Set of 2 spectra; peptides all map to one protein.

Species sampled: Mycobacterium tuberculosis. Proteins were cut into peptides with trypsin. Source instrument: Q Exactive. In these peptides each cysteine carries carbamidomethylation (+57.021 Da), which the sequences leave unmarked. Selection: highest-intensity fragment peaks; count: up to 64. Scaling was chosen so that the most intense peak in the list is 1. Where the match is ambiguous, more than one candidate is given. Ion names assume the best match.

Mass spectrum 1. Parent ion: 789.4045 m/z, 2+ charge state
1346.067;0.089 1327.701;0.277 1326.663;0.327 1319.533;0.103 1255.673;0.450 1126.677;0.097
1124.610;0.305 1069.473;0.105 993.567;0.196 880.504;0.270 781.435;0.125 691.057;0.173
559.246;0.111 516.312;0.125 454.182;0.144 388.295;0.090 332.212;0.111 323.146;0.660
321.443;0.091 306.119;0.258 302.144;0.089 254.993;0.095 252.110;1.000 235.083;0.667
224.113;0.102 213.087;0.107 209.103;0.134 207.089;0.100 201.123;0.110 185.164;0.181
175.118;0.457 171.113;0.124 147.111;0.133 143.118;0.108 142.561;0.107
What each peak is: 175.12 y1+, 516.31 y4+, 781.44 y6+, 880.50 y7+, 993.57 y8+, 1124.61 y9+, 1255.67 y10+, 252.11 b2+, 323.15 b3+, 454.18 b4+, 235.08 b2-NH3+, 306.12 b3-NH3+, 224.11 a2+, 209.10 HA internal
ID: NHAMMLVQHLLDR
Conf.: 0.99

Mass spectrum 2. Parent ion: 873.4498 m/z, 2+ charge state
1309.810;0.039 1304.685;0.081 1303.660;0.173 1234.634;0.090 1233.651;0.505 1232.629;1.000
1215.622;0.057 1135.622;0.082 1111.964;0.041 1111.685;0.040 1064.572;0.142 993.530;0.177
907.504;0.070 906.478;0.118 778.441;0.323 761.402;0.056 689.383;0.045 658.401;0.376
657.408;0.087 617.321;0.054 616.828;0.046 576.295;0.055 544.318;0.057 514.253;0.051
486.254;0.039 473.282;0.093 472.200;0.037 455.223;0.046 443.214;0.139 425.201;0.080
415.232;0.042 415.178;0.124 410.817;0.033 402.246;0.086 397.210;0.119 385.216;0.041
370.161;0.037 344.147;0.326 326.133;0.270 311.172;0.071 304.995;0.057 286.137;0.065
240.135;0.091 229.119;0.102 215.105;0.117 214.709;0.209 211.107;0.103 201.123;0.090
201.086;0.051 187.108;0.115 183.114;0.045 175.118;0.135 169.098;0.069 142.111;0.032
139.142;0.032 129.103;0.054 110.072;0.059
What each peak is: 402.25 y4+, 473.28 y5+, 544.32 y6+, 778.44 y8+, 906.48 y10+, 993.53 y11+, 1064.57 y12+, 1232.63 y14+, 616.83 y14++, 229.12 b2+, 344.15 b3+, 443.21 b4+, 514.25 b5+, 385.22 y4-NH3+, 761.40 y8-NH3+, 1215.62 y14-NH3+, 211.11 b2-H2O+, 326.13 b3-H2O+, 425.20 b4-H2O+, 201.12 a2+, 486.25 a5+, 169.10 AP internal, 187.11 VD-CO internal, 215.11 VD internal, 240.14 APA internal, 311.17 APAA internal, 455.22 PAASGA internal, 110.07 imm(H)
ID: EVDVAPAASGAPHAAGGRL
Conf.: 0.99

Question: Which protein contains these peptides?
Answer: Bacterioferritin BfrB (bfrB, P9WNE5).

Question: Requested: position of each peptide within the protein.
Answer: NHAMMLVQHLLDR (57-69), EVDVAPAASGAPHAAGGRL (163-181).

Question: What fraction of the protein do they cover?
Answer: The peptides cover 32 of the 181 residues, i.e. 18%.